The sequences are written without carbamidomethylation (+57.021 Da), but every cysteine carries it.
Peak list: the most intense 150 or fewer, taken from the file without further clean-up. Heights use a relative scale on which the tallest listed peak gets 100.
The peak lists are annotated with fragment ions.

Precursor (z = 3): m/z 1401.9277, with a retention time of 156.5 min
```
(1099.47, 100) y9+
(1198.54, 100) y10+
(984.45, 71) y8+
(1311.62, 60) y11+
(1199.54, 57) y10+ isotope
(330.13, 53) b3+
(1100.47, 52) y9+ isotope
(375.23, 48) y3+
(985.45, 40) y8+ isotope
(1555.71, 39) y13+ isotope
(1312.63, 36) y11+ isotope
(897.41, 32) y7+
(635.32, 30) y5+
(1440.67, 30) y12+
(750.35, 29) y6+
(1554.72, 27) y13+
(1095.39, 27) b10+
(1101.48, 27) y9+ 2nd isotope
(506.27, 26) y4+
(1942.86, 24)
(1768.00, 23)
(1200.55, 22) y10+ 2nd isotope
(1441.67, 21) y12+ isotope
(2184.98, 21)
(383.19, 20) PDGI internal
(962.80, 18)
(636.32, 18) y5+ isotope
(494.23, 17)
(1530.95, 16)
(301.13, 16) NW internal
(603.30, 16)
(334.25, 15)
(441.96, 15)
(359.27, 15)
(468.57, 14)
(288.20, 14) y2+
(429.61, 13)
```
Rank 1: [Acetyl]-SAEYDNSDNGPEGMEPDGIIESNWNEIVDSFDEMSLR
Confidence: highly likely
Formula: C176H259N45O71S2; Monoisotopic mass: 4202.7481 Da; Error: +3.1 ppm; Matched intensity: 83%; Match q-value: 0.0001; Protein match: RNA helicase (LOC115589498, A0A671XKQ0); Observed mass: 4202.761 Da; Stretches of unproven order: S1-E3, Y4-G10, P11-W24, L36-R37

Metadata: The biological source of the sample is Sparus aurata. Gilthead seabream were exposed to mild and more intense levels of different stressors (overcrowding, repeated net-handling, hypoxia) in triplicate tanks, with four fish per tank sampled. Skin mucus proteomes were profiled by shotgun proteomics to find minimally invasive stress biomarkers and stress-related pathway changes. Experimental condition: material: skin mucus; treatment: hypoxia. For digestion, trypsin was used. The spectra were recorded on Q Exactive.